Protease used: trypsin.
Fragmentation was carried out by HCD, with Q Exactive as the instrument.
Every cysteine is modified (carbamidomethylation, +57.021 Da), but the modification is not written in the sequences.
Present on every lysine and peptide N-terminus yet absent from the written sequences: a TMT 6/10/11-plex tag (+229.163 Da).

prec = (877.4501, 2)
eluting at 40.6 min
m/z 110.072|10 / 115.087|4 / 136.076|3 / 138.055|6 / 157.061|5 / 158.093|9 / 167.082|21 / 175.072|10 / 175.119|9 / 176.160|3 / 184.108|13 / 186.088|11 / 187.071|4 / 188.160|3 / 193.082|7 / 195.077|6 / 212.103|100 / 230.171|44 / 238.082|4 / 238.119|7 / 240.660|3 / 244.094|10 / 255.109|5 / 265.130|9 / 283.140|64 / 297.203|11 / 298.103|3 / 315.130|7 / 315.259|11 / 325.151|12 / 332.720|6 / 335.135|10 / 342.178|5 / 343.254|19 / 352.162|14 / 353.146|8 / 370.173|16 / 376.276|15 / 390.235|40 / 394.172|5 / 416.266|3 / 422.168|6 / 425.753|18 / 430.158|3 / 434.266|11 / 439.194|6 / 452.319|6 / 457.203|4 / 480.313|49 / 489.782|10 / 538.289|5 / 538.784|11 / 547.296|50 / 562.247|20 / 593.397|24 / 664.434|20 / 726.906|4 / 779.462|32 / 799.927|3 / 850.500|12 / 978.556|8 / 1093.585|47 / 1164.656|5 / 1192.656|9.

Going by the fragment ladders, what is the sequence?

For precursor m/z 877.4501 and charge 2+: neutral mass 1752.886 Da.

b series, reading in from the N-terminus, initial value a proton (1.007):
b1 343.254: +342.247 = L/I with the terminal +229.16
b2 480.313: +137.059 = H
b3 593.397: +113.084 = L/I
b4 664.434: +71.037 = A
b5 779.462: +115.028 = D
b6 850.500: +71.038 = A
b7 978.556: +128.056 = Q
b8 1093.585: +115.029 = D
b9 1192.656: +99.071 = V
Remaining mass between the last b ion and MH+ - H2O: 543.23 = an open gap

That gives LHLADAQDV(543.23 Da); these steps do not settle the rest. L = Leu or Ile.

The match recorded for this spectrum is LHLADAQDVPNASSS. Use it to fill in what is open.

PNASSS accounts for the 543.23 gap (calc. 543.229).
The whole peptide comes to 1752.885 Da, against 1752.886 measured.

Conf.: high
Marked peaks: imm. H 110.072; y(2)-H2O 175.072; y(2) 193.082; tag ion 230.171; internal PNA 283.140; internal DAQ 315.130; a(1) 315.259; b(1) 343.254; internal PNAS 370.173; internal DAQD 430.158; a(2) 452.319; internal PNASS 457.203; b(2) 480.313; b(7)++ 489.782; b(8)-H2O++ 538.289; b(8)-NH3++ 538.784; b(8)++ 547.296; y(6) 562.247; b(3) 593.397; b(4) 664.434; b(5) 779.462; b(6) 850.500; b(7) 978.556; b(8) 1093.585; a(9) 1164.656; b(9) 1192.656